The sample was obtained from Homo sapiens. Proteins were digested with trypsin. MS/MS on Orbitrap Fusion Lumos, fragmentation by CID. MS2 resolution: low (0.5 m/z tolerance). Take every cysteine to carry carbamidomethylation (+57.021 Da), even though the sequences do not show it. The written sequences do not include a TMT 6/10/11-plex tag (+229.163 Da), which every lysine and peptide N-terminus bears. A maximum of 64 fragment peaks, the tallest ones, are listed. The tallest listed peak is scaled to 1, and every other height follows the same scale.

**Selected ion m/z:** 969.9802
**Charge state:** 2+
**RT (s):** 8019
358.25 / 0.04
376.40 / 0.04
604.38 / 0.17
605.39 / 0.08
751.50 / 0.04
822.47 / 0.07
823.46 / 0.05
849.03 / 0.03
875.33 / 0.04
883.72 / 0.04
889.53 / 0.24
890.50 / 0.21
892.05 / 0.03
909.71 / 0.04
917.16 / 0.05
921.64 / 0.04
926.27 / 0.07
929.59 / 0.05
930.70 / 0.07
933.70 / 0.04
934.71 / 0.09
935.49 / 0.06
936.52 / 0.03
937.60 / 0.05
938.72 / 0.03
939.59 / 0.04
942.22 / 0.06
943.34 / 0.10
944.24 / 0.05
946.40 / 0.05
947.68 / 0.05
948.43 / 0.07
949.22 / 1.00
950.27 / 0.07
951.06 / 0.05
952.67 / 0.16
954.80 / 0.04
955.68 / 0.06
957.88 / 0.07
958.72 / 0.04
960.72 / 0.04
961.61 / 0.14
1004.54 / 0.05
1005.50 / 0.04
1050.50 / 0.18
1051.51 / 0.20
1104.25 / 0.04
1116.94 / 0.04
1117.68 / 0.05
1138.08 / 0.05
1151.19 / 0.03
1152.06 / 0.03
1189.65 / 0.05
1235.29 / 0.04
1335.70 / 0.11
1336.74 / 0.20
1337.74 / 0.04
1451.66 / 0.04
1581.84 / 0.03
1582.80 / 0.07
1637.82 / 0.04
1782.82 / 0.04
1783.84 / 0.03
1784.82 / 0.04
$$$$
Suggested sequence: QMDFAIDWTAVEAGR (high)
Calculated monoisotopic mass: 1937.9508 Da; Precursor mass error: -2.6 ppm; Share of listed intensity explained: 21%; Bond coverage: 7 of 14; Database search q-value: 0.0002; Species: Homo sapiens
Peak identities: b(1) 358.25, b(3) 604.38, b(3) isotope 605.39, b(4) 751.50, b(5) 822.47, y(8) 889.53, y(9) 1004.54, b(7) 1050.50, y(10) 1117.68, y(12) 1335.70, b(9) 1337.74, y(14) 1581.84